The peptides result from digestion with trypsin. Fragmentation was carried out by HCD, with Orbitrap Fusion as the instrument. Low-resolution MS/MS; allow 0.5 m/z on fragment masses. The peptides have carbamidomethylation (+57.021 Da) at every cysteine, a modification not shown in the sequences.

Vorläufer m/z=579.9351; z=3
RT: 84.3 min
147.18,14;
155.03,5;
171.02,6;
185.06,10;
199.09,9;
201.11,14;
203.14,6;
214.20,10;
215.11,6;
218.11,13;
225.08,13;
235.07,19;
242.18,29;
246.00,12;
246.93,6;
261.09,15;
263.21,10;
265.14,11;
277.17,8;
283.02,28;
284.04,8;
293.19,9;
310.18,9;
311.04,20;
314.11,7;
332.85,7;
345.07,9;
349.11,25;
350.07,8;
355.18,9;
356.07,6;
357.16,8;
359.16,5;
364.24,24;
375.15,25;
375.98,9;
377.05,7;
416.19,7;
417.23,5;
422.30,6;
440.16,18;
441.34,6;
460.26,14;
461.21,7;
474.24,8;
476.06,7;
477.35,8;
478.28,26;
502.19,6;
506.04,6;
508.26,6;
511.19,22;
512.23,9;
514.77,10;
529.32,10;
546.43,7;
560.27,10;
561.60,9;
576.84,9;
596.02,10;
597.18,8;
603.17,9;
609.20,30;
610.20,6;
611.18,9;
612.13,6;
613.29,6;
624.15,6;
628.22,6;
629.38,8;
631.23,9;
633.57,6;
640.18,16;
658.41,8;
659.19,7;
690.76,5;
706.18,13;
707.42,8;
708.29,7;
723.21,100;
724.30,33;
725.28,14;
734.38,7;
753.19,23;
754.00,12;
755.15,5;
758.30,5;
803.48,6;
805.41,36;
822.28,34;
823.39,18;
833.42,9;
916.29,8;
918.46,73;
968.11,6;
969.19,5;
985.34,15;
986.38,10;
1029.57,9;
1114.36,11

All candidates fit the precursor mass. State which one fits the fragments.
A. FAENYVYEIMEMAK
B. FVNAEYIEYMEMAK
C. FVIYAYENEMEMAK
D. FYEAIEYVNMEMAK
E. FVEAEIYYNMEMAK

D. A count of matched b and y ions gives 6 for A, 8 for B, 6 for C, 15 for D and 8 for E.

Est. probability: 99%
Labelled peaks: 147.18 y1, 218.11 y2, 349.11 y3, 478.28 y4, 609.20 y5, 723.21 y6, 822.28 y7, 985.34 y8, 1114.36 y9, 311.04 b2, 440.16 b3, 511.19 b4, 624.15 b5, 753.19 b6, 916.29 b7, 508.26 b8++, 631.23 b10++, 706.18 y6-NH3, 283.02 a2, 350.07 y3 iso1, 441.34 b3 iso1, 512.23 b4 iso1, 610.20 y5 iso1, 724.30 y6 iso1, 754.00 b6 iso1, 823.39 y7 iso1, 986.38 y8 iso1